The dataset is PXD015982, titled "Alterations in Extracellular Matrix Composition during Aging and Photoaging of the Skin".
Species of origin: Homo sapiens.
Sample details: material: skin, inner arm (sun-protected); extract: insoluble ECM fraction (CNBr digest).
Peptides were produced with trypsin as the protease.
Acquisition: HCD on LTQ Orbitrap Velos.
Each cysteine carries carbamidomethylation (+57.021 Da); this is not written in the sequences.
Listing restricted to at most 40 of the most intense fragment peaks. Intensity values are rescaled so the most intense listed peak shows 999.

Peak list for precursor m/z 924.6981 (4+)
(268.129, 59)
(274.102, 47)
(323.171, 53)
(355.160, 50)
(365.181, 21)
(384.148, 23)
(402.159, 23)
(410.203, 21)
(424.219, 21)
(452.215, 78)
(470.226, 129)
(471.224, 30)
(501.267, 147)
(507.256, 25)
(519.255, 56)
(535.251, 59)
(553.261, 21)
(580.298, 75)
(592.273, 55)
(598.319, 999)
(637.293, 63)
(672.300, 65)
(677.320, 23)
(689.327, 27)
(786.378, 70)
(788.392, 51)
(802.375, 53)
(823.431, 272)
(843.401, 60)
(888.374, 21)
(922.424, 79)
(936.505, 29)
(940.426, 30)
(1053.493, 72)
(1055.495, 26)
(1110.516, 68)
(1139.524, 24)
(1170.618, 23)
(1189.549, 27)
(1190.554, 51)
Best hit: TGDAGPVGPP(+15.99)GPP(+15.99)GPPGPP(+15.99)GPPSAGFDFSFLPQPPQEK
Confidence in the match: long shot, 30%
Lower-ranked matches: none
Ion assignments: 268.129 = int(GPP(+15.99)) | 274.102 = b3 | 323.171 = int(PQP) | 355.160 = int(PQE) | 365.181 = int(PP(+15.99)GP) | 384.148 = b5-H2O | 402.159 = b5 | 410.203 = int(PPSAG) | 452.215 = int(PPQE) | 501.267 = y4 | 519.255 = int(PP(+15.99)GPPG) | 535.251 = int(PP(+15.99)GPP(+15.99)G) | 598.319 = y5 | 637.293 = b8-H2O | 677.320 = int(PQPPQE) | 823.431 = y7 | 922.424 = b11 | 936.505 = y8 | 1170.618 = y10 | 1189.549 = b14